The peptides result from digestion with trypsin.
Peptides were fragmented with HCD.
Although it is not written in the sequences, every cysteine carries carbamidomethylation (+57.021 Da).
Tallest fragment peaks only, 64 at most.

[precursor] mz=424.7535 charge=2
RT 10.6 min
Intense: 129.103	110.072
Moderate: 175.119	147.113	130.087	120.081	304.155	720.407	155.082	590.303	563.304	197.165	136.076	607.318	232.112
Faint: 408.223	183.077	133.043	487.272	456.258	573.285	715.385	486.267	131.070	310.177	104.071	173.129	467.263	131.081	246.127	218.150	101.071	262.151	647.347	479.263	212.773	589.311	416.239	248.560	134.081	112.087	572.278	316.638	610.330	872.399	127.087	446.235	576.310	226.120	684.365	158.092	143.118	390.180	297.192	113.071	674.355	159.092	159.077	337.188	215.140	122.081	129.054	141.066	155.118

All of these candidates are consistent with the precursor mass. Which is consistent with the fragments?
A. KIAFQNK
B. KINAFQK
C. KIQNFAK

C

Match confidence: 0.99
Matched peaks: 129.10 y(1)-H2O+, 147.11 y(1)+, 130.09 y(1)-NH3+, 120.08 Imm-F, 720.41 y(6)+, 607.32 y(5)+, 467.26 b(4)-NH3+, 218.15 y(2)+, 101.07 Imm-Q, 479.26 y(4)+, 416.24 prec-NH3++